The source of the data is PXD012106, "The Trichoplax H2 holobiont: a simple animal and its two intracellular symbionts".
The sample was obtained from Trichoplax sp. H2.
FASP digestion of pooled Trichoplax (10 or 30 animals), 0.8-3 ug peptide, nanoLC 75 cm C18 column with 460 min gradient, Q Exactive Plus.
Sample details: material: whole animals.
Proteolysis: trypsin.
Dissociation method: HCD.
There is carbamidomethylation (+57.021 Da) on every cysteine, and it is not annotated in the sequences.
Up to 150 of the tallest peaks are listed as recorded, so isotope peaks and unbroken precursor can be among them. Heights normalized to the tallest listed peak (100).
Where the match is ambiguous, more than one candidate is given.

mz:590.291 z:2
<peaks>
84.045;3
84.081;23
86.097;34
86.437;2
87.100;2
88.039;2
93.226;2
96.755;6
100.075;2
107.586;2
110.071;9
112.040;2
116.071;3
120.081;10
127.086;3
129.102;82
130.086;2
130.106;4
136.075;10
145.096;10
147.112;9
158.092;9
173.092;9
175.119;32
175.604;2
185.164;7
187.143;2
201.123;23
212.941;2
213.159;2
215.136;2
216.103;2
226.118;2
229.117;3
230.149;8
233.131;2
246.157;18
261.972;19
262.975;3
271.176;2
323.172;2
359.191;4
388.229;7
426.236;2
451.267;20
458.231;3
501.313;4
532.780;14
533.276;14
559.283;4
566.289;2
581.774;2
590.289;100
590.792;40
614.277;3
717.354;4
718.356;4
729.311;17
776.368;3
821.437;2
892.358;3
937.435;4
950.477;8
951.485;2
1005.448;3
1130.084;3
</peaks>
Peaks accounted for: y1 (175.119), y3 (451.267), y4 (566.289), y8++ (532.780), b2 (229.117), b5 (614.277), b6 (729.311), b7 (892.358), b8 (1005.448), y1-NH3 (158.092), y2-NH3 (271.176), a1 (88.039), a2 (201.123), precursor-NH3++ (581.774), precursor++ (590.289), immonium L/I (86.097), immonium Y (136.075), immonium L/I isotope (87.100), precursor++ isotope (590.792)
Suggested sequence: DINRDDYLR (prob. 0.98)
Cleavages seen: 6 of 8 | Precursor neutral mass: 1178.567 Da